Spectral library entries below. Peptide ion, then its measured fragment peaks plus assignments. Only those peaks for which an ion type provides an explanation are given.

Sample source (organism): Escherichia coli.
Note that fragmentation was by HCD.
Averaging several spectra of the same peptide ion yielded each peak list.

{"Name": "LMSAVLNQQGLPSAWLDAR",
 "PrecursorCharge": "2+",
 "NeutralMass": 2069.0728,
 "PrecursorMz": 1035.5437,
 "peak_mz": [175.120, 200.141, 217.138, 228.136, 245.133, 246.158, 258.147, 314.155, 332.165, 361.187, 371.232, 385.193, 389.188, 403.203, 474.274, 502.273, 598.315, 660.352, 731.388, 915.473, 1028.555, 1085.580, 1196.613, 1213.639, 1324.674, 1341.700, 1438.717, 1455.744, 1568.830],
 "h": [14, 7, 10, 9, 11, 54, 13, 7, 7, 14, 14, 13, 7, 9, 16, 12, 6, 13, 7, 100, 10, 44, 9, 23, 9, 16, 6, 33, 27],
 "ion": ["y1", "internal-LN-CO", "a2", "internal-LN", "b2", "y2", "internal-SAV", "b3-H2O", "b3", "y3", "internal-SAVL", "b4-H2O", "internal-MSAV", "b4", "y4", "b5", "y11-H2O²⁺", "y5", "y6", "y8", "y9", "y10", "y11-NH3", "y11", "y12-NH3", "y12", "y13-NH3", "y13", "y14"]}
How sure: near certain, 99%

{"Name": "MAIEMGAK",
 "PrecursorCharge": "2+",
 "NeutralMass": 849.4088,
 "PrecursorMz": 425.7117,
 "peak_mz": [84.045, 84.081, 86.097, 102.055, 104.053, 129.102, 130.086, 147.113, 157.134, 175.090, 185.129, 203.085, 218.150, 243.134, 275.171, 406.212, 517.244, 535.254, 648.339, 719.377],
 "h": [9, 23, 100, 6, 75, 22, 8, 14, 8, 41, 4, 21, 5, 4, 12, 16, 3, 10, 12, 11],
 "ion": ["immonium E-H2O", "immonium K-NH3", "immonium L/I", "immonium E", "immonium M", "y1-H2O", "y1-NH3", "y1", "internal-AI-CO", "a2", "internal-AI", "b2", "y2", "internal-IE", "y3", "y4", "y5-H2O", "y5", "y6", "y7"]}
How sure: near certain, 99%